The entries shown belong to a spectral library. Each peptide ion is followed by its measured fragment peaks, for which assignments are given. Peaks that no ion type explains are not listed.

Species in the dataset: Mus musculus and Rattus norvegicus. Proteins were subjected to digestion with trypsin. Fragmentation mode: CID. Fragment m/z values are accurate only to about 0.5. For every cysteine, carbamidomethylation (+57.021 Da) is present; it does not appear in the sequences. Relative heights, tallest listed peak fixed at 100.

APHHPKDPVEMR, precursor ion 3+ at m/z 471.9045
169.0 11 b2
175.1 18 y1
288.1 9 b3-H2O or y2-H2O
306.1 17 y2 or b3
316.2 28 y5++
334.8 5 b6++
392.2 13 b7++
416.0 100 y10+++
435.2 11 y3
438.2 10 y7++
486.3 40 y8++
534.2 6 y4
554.9 35 y9++ or b10++
623.4 26 y10++
631.3 43 y5
632.3 12 y5 13C
672.0 5 y11++
746.3 13 y6
747.3 4 y6 13C
783.4 3 b7
971.5 5 y8
Chance of being right: 99%

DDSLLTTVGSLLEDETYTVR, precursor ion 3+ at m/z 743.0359
375.2 28 y3
413.2 22 b4-H2O
431.2 22 b4
538.3 53 y4
544.1 24 b5
619.9 38 y10++
639.4 44 y5
691.8 83 y12++
768.5 26 y6
791.9 63 y14++
842.4 90 y15++
845.4 55 b8 or b16++
883.4 71 y7
899.1 100 y16++
918.0 31 b17-H2O++
977.5 33 b18++
1012.6 56 y8
1018.0 52 b19-H2O++
1125.7 28 y9
Chance of being right: 99%